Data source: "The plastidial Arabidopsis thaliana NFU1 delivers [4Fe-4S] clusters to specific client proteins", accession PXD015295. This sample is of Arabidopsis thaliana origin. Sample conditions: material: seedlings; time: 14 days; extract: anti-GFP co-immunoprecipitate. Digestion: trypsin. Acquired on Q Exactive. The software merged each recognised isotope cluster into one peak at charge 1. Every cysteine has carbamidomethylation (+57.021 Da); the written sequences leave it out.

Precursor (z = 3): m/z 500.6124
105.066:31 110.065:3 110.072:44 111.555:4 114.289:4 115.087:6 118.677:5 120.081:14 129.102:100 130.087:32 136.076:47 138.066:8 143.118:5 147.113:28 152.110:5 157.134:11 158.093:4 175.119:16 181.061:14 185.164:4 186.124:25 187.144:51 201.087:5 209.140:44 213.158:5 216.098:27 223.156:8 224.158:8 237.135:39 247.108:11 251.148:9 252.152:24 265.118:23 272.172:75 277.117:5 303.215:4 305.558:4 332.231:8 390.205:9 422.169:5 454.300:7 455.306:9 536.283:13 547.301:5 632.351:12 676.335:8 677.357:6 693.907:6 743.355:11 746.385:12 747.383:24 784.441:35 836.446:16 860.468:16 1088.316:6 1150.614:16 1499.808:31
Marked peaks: 147.11 -> y1 | 332.23 -> y3 | 223.16 -> y4²⁺ | 836.45 -> y7 | 547.30 -> y9²⁺ | 1150.61 -> y10 | 632.35 -> y11²⁺ | 237.14 -> b2 | 536.28 -> b5 | 390.21 -> b7²⁺ | 677.36 -> b12²⁺ | 129.10 -> y1-H2O | 130.09 -> y1-NH3 | 110.07 -> b2-H2O²⁺ | 209.14 -> a2 | 110.07 -> imm H | 120.08 -> imm F
Proposed peptide: HVIGEKDEFIGKK
Assignment confidence: 99%
Monoisotopic mass: 1498.8144 Da | Error: +0.7 ppm | Matched intensity: 40% | Bond coverage: 9 of 12 | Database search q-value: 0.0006 | Protein match: Triosephosphate isomerase, chloroplastic (TIM, Q9SKP6) | Measured neutral mass: 1498.815 Da